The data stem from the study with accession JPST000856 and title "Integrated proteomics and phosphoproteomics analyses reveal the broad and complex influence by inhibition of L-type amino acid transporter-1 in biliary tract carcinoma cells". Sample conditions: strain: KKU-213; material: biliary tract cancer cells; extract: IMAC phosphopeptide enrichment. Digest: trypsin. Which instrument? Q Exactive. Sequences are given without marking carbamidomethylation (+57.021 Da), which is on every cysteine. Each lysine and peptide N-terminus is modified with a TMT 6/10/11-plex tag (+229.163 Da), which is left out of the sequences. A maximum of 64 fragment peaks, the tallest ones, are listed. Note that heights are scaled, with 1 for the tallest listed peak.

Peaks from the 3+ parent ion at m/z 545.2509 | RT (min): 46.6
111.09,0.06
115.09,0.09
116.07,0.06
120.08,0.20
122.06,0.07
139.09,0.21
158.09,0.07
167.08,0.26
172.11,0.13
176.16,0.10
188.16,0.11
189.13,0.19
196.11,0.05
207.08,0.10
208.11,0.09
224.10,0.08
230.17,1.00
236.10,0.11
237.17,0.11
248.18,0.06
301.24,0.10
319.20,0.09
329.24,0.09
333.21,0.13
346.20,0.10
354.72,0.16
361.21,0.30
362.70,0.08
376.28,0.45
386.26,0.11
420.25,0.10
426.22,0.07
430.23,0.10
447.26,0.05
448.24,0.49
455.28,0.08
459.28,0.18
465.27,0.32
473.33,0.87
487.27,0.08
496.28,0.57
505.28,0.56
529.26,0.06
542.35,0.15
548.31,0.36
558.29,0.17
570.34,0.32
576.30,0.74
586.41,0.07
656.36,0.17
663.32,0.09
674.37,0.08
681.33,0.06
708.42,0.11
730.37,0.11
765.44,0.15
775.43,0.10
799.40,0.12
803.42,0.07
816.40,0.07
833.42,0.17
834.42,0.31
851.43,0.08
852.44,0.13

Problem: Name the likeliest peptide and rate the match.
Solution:
* MSQPGS[Phospho]PS[Phospho]PK (strong)

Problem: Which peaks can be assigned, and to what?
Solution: 230.17 -> intact tag, 473.33 -> y2, 576.30 -> b3, 448.24 -> b2, 376.28 -> y1, 548.31 -> a3, 361.21 -> b1, 558.29 -> b3-H2O, 542.35 -> y3-H3PO4, 333.21 -> a1, 799.40 -> b6-H3PO4, 730.37 -> b5, 237.17 -> y2^2, 420.25 -> a2, 430.23 -> b2-H2O

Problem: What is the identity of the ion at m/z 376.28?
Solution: The m/z 376.28 peak is y1, meaning the last residue (K), charge 1+.

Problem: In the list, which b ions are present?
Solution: b1, b2, b3 and b5.